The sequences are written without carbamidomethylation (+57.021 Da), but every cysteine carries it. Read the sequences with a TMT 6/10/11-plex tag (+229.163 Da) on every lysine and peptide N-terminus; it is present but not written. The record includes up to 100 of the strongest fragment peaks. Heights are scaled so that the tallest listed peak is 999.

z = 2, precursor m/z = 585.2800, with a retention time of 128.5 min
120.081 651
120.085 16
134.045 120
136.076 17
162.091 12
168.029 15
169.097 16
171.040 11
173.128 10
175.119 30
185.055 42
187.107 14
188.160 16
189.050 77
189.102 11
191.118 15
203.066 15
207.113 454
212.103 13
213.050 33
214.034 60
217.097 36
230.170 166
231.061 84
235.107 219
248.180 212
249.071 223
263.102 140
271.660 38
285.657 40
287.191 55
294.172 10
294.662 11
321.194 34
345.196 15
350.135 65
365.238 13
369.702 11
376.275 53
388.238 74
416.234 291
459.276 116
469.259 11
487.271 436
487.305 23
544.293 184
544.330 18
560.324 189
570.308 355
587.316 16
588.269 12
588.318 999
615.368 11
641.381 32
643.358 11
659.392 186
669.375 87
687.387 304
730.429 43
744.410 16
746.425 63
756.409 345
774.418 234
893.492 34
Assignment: GEATVSFDD
Assignment confidence: firm
Calculated mass: 1168.5451 Da; Error: +0.3 ppm; Backbone bonds with an ion: 8 of 8; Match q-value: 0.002; Neutral mass: 1168.545 Da; Cleavage: one end was not made by the enzyme
Fragment assignments: 134.05 [y1 +D] | 249.07 [y2 +D] | 287.19 [b1 +G] | 416.23 [b2 +E] | 487.27 [b3 +A] | 588.32 [b4 +T] | 687.39 [b5 +V] | 774.42 [b6 +S] | 231.06 [y2-H2O] | 469.26 [b3-H2O] | 570.31 [b4-H2O] | 669.38 [b5-H2O] | 756.41 [b6-H2O] | 388.24 [a2] | 459.28 [a3] | 560.32 [a4] | 659.39 [a5] | 746.43 [a6] | 169.10 [int VS-H2O] | 187.11 [int VS] | 207.11 [int SF-CO] | 217.10 [int SF-H2O] | 235.11 [int SF] | 263.10 [int FD] | 350.14 [int SFD] | 120.08 [imm(F)] | 230.17 [whole tag]

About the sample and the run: The sample under study is from Homo sapiens. Experimental condition: material: lung tissue; clinical group: never-smoker lung adenocarcinoma without EGFR or ALK alteration; extract: tryptic peptides, high-pH reversed-phase fraction, global proteome; fraction: 4. Digestion: trypsin. For these measurements the instrument was Q Exactive and fragmentation was done by HCD.